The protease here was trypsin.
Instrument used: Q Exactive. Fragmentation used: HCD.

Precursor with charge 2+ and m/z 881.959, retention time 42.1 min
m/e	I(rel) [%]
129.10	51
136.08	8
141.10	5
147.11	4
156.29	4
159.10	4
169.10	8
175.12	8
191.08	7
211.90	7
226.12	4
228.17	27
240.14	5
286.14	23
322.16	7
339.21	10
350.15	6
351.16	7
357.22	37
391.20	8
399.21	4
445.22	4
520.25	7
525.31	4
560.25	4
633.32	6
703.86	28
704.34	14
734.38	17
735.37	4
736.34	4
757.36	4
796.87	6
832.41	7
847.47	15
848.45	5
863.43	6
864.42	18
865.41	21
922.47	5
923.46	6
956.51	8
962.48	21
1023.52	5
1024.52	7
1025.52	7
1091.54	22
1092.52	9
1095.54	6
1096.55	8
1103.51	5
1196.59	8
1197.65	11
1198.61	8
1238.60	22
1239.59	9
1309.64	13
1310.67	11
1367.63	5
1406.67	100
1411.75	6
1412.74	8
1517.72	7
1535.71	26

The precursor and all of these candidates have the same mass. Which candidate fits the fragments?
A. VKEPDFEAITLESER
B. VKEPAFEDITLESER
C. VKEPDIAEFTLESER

B

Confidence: 99%
Explained peaks:
175.12: y1 +R
391.20: y3 +SE
520.25: y4 +E
633.32: y5 +L
734.38: y6 +T
847.47: y7 +I
962.48: y8 +D
1091.54: y9 +E
1238.60: y10 +F
1309.64: y11 +A
1406.67: y12 +P
703.86: y12²⁺
1535.71: y13 +E
832.41: y14²⁺ +K
228.17: b2 +VK
357.22: b3 +E
525.31: b5 +PA
1517.72: y13-H2O
339.21: b3-H2O
141.10: int PA-CO
169.10: int PA
560.25: int PAFED